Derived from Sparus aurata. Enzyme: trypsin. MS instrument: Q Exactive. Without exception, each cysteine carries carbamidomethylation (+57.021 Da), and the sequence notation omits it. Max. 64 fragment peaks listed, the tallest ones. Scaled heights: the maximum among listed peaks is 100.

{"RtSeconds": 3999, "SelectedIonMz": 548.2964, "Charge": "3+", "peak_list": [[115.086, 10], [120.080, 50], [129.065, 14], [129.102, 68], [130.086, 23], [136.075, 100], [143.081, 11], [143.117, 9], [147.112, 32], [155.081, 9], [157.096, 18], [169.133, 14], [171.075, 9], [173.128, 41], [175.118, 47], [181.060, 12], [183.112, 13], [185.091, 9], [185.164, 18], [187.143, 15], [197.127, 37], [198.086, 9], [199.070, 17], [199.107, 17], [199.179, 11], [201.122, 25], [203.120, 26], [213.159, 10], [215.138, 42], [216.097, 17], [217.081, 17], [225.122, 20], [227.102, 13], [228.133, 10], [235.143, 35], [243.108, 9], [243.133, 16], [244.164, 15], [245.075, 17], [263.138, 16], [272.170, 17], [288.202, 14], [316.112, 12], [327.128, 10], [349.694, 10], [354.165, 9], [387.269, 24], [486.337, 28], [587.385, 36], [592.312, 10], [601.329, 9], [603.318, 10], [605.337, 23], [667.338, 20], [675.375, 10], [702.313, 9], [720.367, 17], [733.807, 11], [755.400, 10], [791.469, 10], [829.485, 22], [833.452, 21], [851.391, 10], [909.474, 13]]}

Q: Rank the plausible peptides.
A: ELESQVQNQTVVLR
How sure: 99%

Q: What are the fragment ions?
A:
  175.12 y1 +R
  288.20 y2 +L
  387.27 y3 +V
  486.34 y4 +V
  587.39 y5 +T
  829.49 y7 +NQ
  243.13 b2 +EL
  225.12 b2-H2O
  354.17 b3-H2O
  215.14 a2

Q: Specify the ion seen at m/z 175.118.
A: The peak at m/z 175.118 belongs to y1, i.e. the last residue (R), charge 1+.

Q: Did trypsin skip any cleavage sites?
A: No.

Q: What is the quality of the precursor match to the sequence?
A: Calculation gives m/z 548.2968, hence an error of -0.7 ppm.